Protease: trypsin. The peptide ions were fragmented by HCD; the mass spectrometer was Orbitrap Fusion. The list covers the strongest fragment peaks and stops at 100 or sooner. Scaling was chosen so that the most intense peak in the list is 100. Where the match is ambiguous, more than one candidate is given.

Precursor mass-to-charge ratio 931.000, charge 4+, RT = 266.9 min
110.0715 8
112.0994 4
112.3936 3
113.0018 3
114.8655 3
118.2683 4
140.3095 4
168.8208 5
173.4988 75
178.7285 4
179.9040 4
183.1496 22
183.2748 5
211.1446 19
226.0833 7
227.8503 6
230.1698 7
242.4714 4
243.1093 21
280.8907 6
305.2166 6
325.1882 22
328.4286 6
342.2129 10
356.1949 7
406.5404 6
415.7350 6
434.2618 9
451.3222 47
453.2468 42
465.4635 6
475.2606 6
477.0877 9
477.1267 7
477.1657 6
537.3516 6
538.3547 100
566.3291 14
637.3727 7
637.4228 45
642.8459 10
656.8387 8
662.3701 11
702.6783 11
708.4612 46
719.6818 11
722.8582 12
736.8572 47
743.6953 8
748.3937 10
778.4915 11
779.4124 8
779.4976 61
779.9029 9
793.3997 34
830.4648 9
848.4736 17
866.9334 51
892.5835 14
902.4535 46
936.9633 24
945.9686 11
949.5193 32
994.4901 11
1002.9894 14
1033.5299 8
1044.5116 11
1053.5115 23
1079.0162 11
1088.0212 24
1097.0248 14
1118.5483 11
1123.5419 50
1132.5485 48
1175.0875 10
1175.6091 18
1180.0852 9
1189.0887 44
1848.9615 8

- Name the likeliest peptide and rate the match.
  (+304.21)-EVESVTPEHC(+57.02)IFASNTSALPINQIAAVSK(+304.21) 99%

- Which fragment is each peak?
  - y2, 538.3547
- y5, 779.4976
- b12++, 866.9334
- b18-H2O++, 1123.5419
- b18++, 1132.5485
- y1, 451.3222
- b10++, 736.8572
- b13++, 902.4535
- y4, 708.4612
- y3, 637.4228
- b19++, 1189.0887
- int. PINQ, 453.2468
- b11++, 793.3997
- b6, 949.5193
- b17-H2O++, 1088.0212
- b14-H2O++, 936.9633
- b16++, 1053.5115
- int. PIN, 325.1882
- int. LP-CO, 183.1496
- int. NQ, 243.1093
- int. LP, 211.1446
- b8, 1175.6091
- b5, 848.4736
- y6, 892.5835
- b15++, 1002.9894
- b17++, 1097.0248
- int. PINQI, 566.3291
- b16-H2O++, 1044.5116
- b14++, 945.9686
- b3, 662.3701
- b19-H2O++, 1180.0852
- b1, 434.2618
- b5-H2O, 830.4648
- H immonium, 110.0715
- b9++, 656.8387
- int. INQ, 356.1949
- int. PINQIA, 637.3727
- intact tag, 305.2166